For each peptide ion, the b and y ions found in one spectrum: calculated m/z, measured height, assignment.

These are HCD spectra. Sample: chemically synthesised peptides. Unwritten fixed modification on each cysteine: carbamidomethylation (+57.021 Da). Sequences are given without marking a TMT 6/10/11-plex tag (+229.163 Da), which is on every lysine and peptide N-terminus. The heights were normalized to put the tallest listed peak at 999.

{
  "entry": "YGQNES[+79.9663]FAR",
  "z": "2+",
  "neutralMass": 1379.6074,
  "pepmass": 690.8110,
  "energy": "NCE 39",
  "msms": [[175.119, 999, "y1"], [246.156, 170, "y2"], [393.234, 539, "b1"], [450.255, 250, "b2"], [578.314, 420, "b3"], [692.357, 330, "b4"], [821.399, 170, "b5"]]
}

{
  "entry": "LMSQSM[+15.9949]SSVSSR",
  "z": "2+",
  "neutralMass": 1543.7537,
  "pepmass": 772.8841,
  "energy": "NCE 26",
  "msms": [[175.119, 500, "y1"], [343.254, 999, "b1"], [474.295, 500, "b2"], [689.385, 250, "b4"], [1071.474, 500, "y10"], [1196.585, 250, "b9"], [1202.514, 500, "y11"]]
}

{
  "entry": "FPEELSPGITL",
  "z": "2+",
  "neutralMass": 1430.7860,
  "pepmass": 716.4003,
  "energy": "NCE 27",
  "msms": [[132.102, 20, "y1"], [233.150, 390, "y2"], [346.234, 10, "y3"], [377.239, 50, "b1"], [500.308, 559, "y5"], [587.340, 50, "y6"], [603.334, 20, "b3"], [732.377, 80, "b4"], [845.461, 230, "b5"], [932.493, 999, "b6"], [1086.567, 200, "b8"], [1199.651, 280, "b9"]]
}

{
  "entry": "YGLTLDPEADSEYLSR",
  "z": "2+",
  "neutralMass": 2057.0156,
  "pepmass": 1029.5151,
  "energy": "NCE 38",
  "msms": [[175.119, 210, "y1"], [262.151, 50, "y2"], [375.235, 40, "y3"], [393.234, 190, "b1"], [450.255, 220, "b2"], [538.298, 150, "y4"], [563.339, 180, "b3"], [664.387, 200, "b4"], [754.373, 500, "y6"], [777.471, 60, "b5"], [869.400, 40, "y7"], [892.498, 699, "b6"], [940.437, 140, "y8"], [1166.532, 999, "y10"], [1281.559, 50, "y11"], [1304.657, 60, "b10"], [1495.691, 50, "y13"]]
}

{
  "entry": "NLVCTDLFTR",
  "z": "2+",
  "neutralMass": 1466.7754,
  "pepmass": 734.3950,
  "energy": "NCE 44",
  "msms": [[175.119, 609, "y1"], [276.167, 130, "y2"], [344.213, 849, "b1"], [423.235, 100, "y3"], [457.297, 679, "b2"], [536.319, 999, "y4"], [556.366, 519, "b3"], [651.346, 50, "y5"], [716.396, 130, "b4"], [752.394, 50, "y6"], [817.444, 30, "b5"], [912.424, 110, "y7"], [932.471, 539, "b6"], [1011.493, 90, "y8"], [1045.555, 80, "b7"], [1124.577, 70, "y9"], [1293.671, 40, "b9"]]
}

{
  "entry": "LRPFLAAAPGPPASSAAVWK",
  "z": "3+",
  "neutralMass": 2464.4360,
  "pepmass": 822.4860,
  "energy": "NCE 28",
  "msms": [[376.276, 190, "y1"], [464.303, 30, "b6^2"], [499.355, 30, "b2"], [499.821, 110, "b7^2"], [535.340, 519, "b8^2"], [562.355, 490, "y2"], [573.329, 30, "y9^2"], [583.866, 150, "b9^2"], [612.377, 480, "b10^2"], [621.856, 889, "y10^2"], [650.367, 70, "y11^2"], [660.903, 110, "b11^2"], [661.423, 270, "y3"], [698.893, 999, "y12^2"], [732.461, 290, "y4"], [734.411, 100, "y13^2"], [744.948, 230, "b13^2"], [788.464, 210, "b14^2"], [803.498, 150, "y5"], [831.980, 120, "b15^2"], [867.499, 230, "b16^2"], [890.530, 170, "y6"], [903.017, 310, "b17^2"], [927.598, 20, "b6"], [952.551, 240, "b18^2"], [977.562, 200, "y7"], [998.635, 110, "b7"], [1045.591, 30, "b19^2"], [1048.599, 60, "y8"], [1069.672, 799, "b8"], [1145.652, 250, "y9"], [1223.746, 270, "b10"], [1242.704, 70, "y10"], [1299.726, 100, "y11"], [1396.779, 110, "y12"]]
}

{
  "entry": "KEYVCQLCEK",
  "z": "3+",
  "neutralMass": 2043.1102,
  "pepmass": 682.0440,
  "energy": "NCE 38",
  "msms": [[294.218, 90, "b1^2"], [333.178, 70, "y3^2"], [358.739, 719, "b2^2"], [376.276, 589, "y1"], [440.271, 899, "b3^2"], [489.805, 490, "b4^2"], [505.318, 470, "y2"], [569.820, 549, "b5^2"], [587.428, 110, "b1"], [633.849, 969, "b6^2"], [665.349, 999, "y3"], [690.391, 320, "b7^2"], [716.471, 160, "b2"], [770.407, 70, "b8^2"], [778.433, 450, "y4"], [834.928, 80, "b9^2"], [879.534, 170, "b3"], [906.492, 180, "y5"], [978.602, 110, "b4"], [1066.522, 240, "y6"], [1138.633, 50, "b5"], [1165.591, 40, "y7"], [1266.692, 60, "b6"]]
}

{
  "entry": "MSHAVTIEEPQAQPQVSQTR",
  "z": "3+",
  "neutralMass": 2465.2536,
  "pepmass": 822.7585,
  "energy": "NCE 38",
  "msms": [[175.119, 121, "y1"], [276.167, 61, "y2"], [293.154, 802, "b3^2"], [328.673, 999, "b4^2"], [361.211, 76, "b1"], [378.207, 484, "b5^2"], [404.225, 45, "y3"], [408.222, 61, "y7^2"], [428.731, 545, "b6^2"], [448.243, 151, "b2"], [485.273, 61, "b7^2"], [491.257, 212, "y4"], [549.794, 182, "b8^2"], [585.302, 363, "b3"], [590.326, 106, "y5"], [614.316, 91, "b9^2"], [620.326, 30, "y11^2"], [656.339, 424, "b4"], [662.842, 15, "b10^2"], [718.384, 61, "y6"], [755.407, 318, "b5"], [815.437, 833, "y7"], [856.455, 151, "b6"], [943.496, 121, "y8"], [969.539, 61, "b7"], [1014.533, 182, "y9"], [1098.582, 106, "b8"], [1142.591, 45, "y10"], [1227.624, 91, "b9"], [1239.644, 272, "y11"], [1368.687, 30, "y12"], [1497.729, 15, "y13"]]
}

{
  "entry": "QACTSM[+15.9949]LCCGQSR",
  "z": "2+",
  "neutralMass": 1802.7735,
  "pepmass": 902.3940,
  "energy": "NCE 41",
  "msms": [[175.119, 410, "y1"], [262.151, 90, "y2"], [358.229, 999, "b1"], [390.210, 40, "y3"], [429.266, 440, "b2"], [447.231, 250, "y4"], [589.297, 260, "b3"], [607.262, 220, "y5"], [608.249, 50, "y10^2"], [690.344, 160, "b4"], [767.292, 100, "y6"], [777.376, 270, "b5"], [880.376, 150, "y7"], [924.412, 80, "b6"]]
}

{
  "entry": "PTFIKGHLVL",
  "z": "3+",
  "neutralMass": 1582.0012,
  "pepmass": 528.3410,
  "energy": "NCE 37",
  "msms": [[231.170, 40, "y2"], [428.271, 30, "b2"], [523.344, 290, "b5^2"], [551.855, 999, "b6^2"], [575.339, 90, "b3"], [620.384, 669, "b7^2"], [676.926, 60, "b8^2"], [688.423, 10, "b4"]]
}

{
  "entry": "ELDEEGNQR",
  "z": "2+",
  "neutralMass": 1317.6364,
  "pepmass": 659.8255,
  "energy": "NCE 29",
  "msms": [[175.119, 340, "y1"], [359.213, 300, "b1"], [472.297, 260, "b2"], [474.242, 400, "y4"], [587.324, 999, "b3"], [603.284, 150, "y5"], [716.366, 390, "b4"], [732.327, 939, "y6"], [845.409, 380, "b5"], [847.354, 130, "y7"], [960.438, 280, "y8"], [1016.473, 250, "b7"], [1144.532, 160, "b8"]]
}

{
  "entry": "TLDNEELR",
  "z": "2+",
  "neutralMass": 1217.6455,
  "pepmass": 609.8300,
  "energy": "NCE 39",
  "msms": [[175.119, 999, "y1"], [288.203, 517, "y2"], [331.218, 241, "b1"], [417.246, 207, "y3"], [444.302, 138, "b2"], [546.288, 69, "y4"], [559.329, 620, "b3"], [660.331, 482, "y5"], [673.372, 207, "b4"], [775.358, 69, "y6"], [802.414, 310, "b5"], [888.442, 103, "y7"], [931.457, 379, "b6"]]
}

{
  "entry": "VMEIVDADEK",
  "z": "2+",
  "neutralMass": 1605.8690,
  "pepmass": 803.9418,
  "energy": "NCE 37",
  "msms": [[329.239, 809, "b1"], [376.276, 500, "y1"], [460.279, 380, "b2"], [505.318, 859, "y2"], [589.322, 999, "b3"], [620.345, 170, "y3"], [691.382, 549, "y4"], [702.406, 490, "b4"], [801.474, 220, "b5"], [806.409, 300, "y5"], [905.478, 270, "y6"], [916.501, 440, "b6"], [987.538, 80, "b7"], [1018.562, 140, "y7"], [1102.565, 240, "b8"], [1147.604, 90, "y8"], [1231.608, 50, "b9"], [1278.645, 170, "y9"]]
}

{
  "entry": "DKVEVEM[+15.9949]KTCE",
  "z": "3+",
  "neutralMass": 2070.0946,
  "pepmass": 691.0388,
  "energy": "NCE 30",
  "msms": [[148.060, 20, "y1"], [308.091, 100, "y2"], [345.197, 300, "b1"], [351.731, 190, "b2^2"], [401.265, 280, "b3^2"], [409.139, 50, "y3"], [457.220, 10, "y5^2"], [465.787, 999, "b4^2"], [515.321, 450, "b5^2"], [521.741, 10, "y6^2"], [571.275, 10, "y7^2"], [579.842, 539, "b6^2"], [653.360, 70, "b7^2"], [766.397, 70, "y4"], [801.523, 20, "b3"], [863.960, 50, "y10^2"], [882.513, 10, "b9^2"], [913.432, 40, "y5"], [930.566, 30, "b4"], [1029.635, 20, "b5"], [1042.475, 30, "y6"], [1141.543, 30, "y7"], [1158.677, 20, "b6"], [1270.586, 10, "y8"]]
}